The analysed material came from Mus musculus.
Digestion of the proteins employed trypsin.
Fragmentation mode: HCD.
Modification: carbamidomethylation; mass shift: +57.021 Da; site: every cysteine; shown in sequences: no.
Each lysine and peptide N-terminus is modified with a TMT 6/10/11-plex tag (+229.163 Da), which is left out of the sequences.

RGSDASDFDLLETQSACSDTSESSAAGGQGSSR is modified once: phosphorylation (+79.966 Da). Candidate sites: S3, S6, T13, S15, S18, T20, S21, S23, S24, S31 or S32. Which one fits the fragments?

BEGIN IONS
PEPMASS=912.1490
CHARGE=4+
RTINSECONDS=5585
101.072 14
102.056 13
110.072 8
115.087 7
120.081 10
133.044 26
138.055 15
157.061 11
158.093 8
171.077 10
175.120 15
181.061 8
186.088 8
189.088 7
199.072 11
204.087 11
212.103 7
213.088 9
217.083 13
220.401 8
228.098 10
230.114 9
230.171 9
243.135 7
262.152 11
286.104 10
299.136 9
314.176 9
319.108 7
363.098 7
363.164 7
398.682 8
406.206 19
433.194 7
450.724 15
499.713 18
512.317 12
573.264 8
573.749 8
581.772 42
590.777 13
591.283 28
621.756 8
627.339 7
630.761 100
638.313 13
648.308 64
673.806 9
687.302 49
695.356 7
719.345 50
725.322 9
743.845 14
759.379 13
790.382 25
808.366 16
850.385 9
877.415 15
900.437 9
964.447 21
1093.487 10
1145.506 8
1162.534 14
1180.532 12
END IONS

The modification is placed on S3, which gives RGS(+79.97)DASDFDLLETQSACSDTSESSAAGGQGSSR. Take b4++ at 363.164, b5++ at 398.682 and b4+ at 725.322: this evidence fits S3 and not S6. Putting the modification on S3 matches b7++ at 499.713, b9++ at 630.761 and b10++ at 687.302; putting it on T13 does not. b7++ at 499.713, b9++ at 630.761 and b10++ at 687.302: consistent with S3, not with S15.

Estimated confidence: 0.99
Ions assigned: 101.072 immonium Q, 102.056 immonium E, 120.081 immonium F, 133.044 immonium C(cam), 158.093 y1-NH3+, 171.077 internal TS-H2O, 175.120 y1+, 186.088 internal GQ, 189.088 internal TS, 199.072 internal DT-H2O, 212.103 internal TQ-H2O, 217.083 internal DT, 230.114 internal TQ, 230.171 intact tag, 243.135 internal LE, 262.152 y2+, 314.176 b4-H3PO4++, 319.108 internal SAC, 363.098 internal CSD, 363.164 b4++, 398.682 b5++, 406.206 y4+, 433.194 b6-H2O++, 450.724 b7-H3PO4++, 499.713 b7++, 512.317 b3-H3PO4+, 581.772 b9-H3PO4++, 591.283 y6+, 621.756 b9-H2O++, 627.339 b4-H3PO4+, 630.761 b9++, 638.313 b10-H3PO4++, 648.308 y7+, 687.302 b10++, 719.345 y8+, 725.322 b4+, 743.845 b11++, 759.379 b12-H3PO4++, 790.382 y9+, 808.366 b12++, 850.385 b13-NH3++, 877.415 y10+, 900.437 b7-H3PO4+, 964.447 y11+, 1093.487 y12+, 1162.534 b9-H3PO4+, 1180.532 y13+